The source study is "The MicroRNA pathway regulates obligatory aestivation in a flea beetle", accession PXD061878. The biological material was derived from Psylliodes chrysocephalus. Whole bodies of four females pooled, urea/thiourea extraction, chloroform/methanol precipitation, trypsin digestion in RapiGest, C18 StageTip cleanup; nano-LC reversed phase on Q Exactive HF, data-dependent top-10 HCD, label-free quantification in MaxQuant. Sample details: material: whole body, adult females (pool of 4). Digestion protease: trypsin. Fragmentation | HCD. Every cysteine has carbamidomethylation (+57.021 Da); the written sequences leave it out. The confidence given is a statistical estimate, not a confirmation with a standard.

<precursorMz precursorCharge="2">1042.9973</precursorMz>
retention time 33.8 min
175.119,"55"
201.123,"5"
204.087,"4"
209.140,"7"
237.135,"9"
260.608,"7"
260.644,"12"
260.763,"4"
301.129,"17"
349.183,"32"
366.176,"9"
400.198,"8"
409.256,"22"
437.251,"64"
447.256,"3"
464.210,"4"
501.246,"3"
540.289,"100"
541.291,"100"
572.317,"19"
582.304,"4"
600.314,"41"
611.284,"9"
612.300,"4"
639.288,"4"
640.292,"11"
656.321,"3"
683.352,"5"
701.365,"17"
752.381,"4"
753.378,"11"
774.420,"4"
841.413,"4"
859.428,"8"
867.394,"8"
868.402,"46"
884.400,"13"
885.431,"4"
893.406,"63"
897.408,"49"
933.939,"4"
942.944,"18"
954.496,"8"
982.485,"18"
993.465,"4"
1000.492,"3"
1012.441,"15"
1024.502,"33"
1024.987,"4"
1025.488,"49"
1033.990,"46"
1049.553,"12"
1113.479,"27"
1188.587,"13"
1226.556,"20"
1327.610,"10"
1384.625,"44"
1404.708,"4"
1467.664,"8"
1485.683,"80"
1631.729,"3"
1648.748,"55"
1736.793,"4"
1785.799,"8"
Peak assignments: y(1) 175.12 | b(2) 201.12 | VH-CO internal 209.14 | VH internal 237.14 | HY internal 301.13 | y(3) 349.18 | VHY internal 400.20 | a(4) 409.26 | b(4) 437.25 | y(4) 464.21 | TVHY internal 501.25 | a(5) 572.32 | b(5)-H2O 582.30 | b(5) 600.31 | y(5) 611.28 | b(6)-H2O 683.35 | b(6) 701.37 | b(8)-H2O 841.41 | b(8) 859.43 | y(16)-H2O++ 884.40 | y(16)++ 893.41 | y(8) 897.41 | y(17)-H2O++ 933.94 | y(17)++ 942.94 | b(9)-H2O 954.50 | y(18)++ 993.47 | y(9) 1012.44 | parent-H2O++ 1033.99 | y(10) 1113.48 | b(11) 1188.59 | y(11) 1226.56 | y(12) 1327.61 | y(13) 1384.63 | y(14)-H2O 1467.66 | y(14) 1485.68 | y(15)-NH3 1631.73 | y(15) 1648.75 | b(16) 1736.79 | y(16) 1785.80
Ranking:
1) VTVHYTGTLTDGTQFDSSR | secure
PTMs: none
Molecular formula: C89H137N25O33
Calculated mass: 2083.9811 Da
Precursor error: -0.5 ppm
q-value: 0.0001
Protein: peptidylprolyl isomerase (PSYICH_LOCUS13431, A0A9P0D420)
Residues whose order the peaks leave open: G12-Q14